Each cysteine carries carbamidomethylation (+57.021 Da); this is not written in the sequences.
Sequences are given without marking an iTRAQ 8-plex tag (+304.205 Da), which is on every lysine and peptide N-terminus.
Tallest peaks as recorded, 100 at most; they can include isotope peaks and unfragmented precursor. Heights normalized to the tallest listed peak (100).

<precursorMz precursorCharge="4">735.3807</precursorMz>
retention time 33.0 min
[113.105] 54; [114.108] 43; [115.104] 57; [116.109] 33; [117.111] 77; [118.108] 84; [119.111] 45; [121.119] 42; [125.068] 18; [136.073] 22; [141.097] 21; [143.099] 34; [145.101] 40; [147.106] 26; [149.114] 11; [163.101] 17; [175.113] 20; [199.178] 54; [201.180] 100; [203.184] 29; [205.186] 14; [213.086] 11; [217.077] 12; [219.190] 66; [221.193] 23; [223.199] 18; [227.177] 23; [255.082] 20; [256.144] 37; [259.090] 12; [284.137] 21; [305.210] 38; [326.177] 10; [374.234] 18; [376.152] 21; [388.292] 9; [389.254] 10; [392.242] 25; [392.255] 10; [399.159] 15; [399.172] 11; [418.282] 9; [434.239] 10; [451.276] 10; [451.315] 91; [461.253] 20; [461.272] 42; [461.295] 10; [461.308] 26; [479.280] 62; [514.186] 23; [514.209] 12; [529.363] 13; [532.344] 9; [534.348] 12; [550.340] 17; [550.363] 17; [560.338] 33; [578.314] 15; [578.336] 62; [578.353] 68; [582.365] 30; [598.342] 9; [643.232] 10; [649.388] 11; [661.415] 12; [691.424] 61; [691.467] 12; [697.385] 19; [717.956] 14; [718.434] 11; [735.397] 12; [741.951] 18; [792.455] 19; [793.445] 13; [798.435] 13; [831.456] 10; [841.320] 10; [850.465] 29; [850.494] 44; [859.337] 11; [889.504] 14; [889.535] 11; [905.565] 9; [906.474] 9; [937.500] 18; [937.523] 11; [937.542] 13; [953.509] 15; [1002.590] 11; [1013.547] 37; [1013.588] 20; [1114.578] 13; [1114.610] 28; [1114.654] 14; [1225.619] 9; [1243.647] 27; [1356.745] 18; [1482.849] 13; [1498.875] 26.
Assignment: SSVLM(ox)DIKPWDDETDMK
Confidence in the match: likely
Not ruled out: SSVLMDIKPW(ox)DDETDMK (unlikely)
Positional isomers that this scan does not fully resolve.
Fragment annotation (best match):
- 451.315: y1 +K
- 582.365: y2 +M
- 697.385: y3 +D
- 798.435: y4 +T
- 392.242: b1 +S
- 479.280: b2 +S
- 578.353: b3 +V
- 691.424: b4 +L
- 953.509: b6 +M(ox)D
- 1498.875: b8 +IK
- 461.272: b2-H2O
- 560.338: b3-H2O
- 451.276: a2
- 550.340: a3
- 376.152: int LM(ox)D
- 643.232: int PWDDE
- 661.415: int DIK
- 113.105: tag reporter
- 114.108: tag reporter
- 115.104: tag reporter
- 116.109: tag reporter
- 117.111: tag reporter
- 118.108: tag reporter
- 119.111: tag reporter
- 121.119: tag reporter

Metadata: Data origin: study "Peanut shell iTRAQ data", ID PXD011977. Derived from Arachis hypogaea. The sample: run type: fraction series; material: shell; extract: high-pH reversed-phase peptide fraction; itraq channels: mixed treatment conditions. Proteins were digested with trypsin. Instrument used: TripleTOF 5600.